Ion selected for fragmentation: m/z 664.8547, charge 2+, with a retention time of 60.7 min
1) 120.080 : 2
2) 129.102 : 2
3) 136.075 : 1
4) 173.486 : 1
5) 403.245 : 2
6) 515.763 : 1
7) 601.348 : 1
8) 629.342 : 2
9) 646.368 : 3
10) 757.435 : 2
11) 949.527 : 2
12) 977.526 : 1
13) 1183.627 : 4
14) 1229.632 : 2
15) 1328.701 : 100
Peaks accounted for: 403.245 (b3 +RVF) | 629.342 (b5 +PE) | 757.435 (b6 +K) | 977.526 (b8 +GY) | 601.348 (a5) | 949.527 (a8) | 1328.701 (parent) | 120.080 (immonium F) | 136.075 (immonium Y)
Leading candidate: RVFPEKGYSFV 90%
Modified residues: none; Theoretical neutral mass: 1327.6925 Da; Precursor error: +1.8 ppm; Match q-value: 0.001; Taxon: Homo sapiens; Observed mass: 1327.695 Da

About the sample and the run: The sample under study is from Homo sapiens. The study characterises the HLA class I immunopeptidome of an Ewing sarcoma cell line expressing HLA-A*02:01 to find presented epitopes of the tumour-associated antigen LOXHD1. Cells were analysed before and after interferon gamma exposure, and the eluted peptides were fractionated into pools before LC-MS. Conditions of this sample: run type: fraction series; strain: SK-N-MC expressing HLA-A*02:01; material: cells; health: Ewing sarcoma; treatment: untreated; extract: HLA class I peptides (bb7.2 immunoprecipitation); fraction: 3. These are peptides measured without any protease digest. Acquisition was done on Orbitrap Fusion.